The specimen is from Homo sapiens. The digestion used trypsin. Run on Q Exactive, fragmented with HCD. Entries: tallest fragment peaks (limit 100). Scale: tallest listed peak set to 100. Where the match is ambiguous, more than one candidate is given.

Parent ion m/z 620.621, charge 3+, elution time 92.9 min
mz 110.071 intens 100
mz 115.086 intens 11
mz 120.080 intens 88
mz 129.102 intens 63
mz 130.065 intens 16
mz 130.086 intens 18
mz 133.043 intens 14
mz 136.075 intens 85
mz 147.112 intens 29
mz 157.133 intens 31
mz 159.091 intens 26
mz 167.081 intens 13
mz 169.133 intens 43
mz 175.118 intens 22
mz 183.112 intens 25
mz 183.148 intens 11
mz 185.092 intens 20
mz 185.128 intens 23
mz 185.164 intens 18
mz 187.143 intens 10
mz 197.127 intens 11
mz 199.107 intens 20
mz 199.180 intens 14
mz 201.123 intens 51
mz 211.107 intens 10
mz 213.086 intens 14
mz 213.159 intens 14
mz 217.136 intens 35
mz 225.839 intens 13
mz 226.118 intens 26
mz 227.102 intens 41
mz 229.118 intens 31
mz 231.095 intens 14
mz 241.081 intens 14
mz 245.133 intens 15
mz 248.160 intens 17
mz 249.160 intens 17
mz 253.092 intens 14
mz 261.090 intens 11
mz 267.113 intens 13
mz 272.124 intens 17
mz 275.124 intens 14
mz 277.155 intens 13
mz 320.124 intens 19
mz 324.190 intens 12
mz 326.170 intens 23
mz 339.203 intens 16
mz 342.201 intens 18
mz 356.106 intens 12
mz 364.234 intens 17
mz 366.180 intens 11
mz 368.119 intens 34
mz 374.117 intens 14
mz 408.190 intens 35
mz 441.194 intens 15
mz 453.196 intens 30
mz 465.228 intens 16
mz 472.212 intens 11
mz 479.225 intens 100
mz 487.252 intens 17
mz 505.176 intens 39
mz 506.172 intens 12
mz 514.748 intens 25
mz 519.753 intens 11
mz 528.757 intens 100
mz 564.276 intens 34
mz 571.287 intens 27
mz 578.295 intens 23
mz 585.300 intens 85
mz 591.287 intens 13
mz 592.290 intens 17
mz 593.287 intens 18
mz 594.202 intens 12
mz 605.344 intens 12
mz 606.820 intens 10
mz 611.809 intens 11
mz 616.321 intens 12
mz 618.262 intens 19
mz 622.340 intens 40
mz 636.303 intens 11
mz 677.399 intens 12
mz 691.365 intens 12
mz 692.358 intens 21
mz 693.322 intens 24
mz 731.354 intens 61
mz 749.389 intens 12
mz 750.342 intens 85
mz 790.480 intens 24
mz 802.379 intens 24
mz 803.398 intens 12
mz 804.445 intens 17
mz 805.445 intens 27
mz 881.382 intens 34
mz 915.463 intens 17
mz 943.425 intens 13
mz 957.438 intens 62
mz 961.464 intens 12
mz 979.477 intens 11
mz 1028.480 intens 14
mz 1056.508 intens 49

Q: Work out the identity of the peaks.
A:
147.112  y1 +K
248.160  y2 +T
408.190  y3 +C(+57.02)
479.225  y4 +A
578.295  y5 +V
693.322  y6 +D
750.342  y7 +G
881.382  y8 +M
441.194  y8++
229.118  b2 +EV
342.201  b3 +L
636.303  b5 +YM
749.389  b6 +L
979.477  b8 +TE
129.102  y1-H2O
130.086  y1-NH3
211.107  b2-H2O
324.190  b3-H2O
487.252  b4-H2O
961.464  b8-H2O
201.123  a2
272.124  internal GDV
133.043  Imm-C(cam)
136.075  Imm-Y

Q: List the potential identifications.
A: EVLYMLTEMGDVAC(+57.02)TK
Estimated confidence: confident
Alternative assignments: n/a